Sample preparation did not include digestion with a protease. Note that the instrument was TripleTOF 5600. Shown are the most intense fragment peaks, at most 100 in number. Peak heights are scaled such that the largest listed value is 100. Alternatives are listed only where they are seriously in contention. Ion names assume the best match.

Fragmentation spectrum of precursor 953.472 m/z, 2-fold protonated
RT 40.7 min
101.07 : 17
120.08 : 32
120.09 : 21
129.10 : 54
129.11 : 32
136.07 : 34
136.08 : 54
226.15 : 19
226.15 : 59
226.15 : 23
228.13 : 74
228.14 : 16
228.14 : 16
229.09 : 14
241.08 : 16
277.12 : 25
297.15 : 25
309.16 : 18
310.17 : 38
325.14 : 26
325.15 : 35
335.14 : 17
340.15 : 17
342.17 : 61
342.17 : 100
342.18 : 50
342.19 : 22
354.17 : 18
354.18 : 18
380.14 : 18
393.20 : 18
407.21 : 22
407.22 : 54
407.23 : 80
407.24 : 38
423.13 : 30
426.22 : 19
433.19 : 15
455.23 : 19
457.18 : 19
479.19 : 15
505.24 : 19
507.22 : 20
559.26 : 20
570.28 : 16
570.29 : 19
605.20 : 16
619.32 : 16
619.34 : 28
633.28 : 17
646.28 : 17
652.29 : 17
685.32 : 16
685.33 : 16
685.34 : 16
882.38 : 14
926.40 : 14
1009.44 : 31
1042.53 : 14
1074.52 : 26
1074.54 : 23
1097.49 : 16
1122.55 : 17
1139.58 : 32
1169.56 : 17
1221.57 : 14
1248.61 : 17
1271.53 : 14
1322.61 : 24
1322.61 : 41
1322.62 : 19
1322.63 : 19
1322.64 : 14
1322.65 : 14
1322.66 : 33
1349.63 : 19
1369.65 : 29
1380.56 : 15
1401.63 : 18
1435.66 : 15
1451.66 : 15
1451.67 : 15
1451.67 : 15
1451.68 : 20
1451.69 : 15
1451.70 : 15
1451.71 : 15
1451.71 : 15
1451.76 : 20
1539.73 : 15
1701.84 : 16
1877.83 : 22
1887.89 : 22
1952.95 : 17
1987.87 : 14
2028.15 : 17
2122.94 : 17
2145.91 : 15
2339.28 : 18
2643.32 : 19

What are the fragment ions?
ion	m/z
y2 +KY	310.17
y3 +P	407.23
y4 +Y	570.29
y5 +D	685.32
y8 +FEL	1074.52
y10 +TF	1322.63
y11 +E	1451.67
b2 +IN	228.14
b3 +N	342.17
b6 +LET	685.34
b10	1221.57
y7-H2O 2+	455.23
b3-NH3	325.15
imm. F	120.08
imm. Y	136.08

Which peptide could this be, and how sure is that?
INNLETFFELDYPKY (99%)

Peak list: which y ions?
y2, y3, y4, y5, y8, y10 and y11.

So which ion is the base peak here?
That's b3 at m/z 342.17, in other words the first 3 residues (INN), charge 1+.

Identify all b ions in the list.
b2, b3, b6 and b10.

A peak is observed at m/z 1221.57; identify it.
m/z 1221.57: b10, the first 10 residues (INNLETFFEL), charge 1+.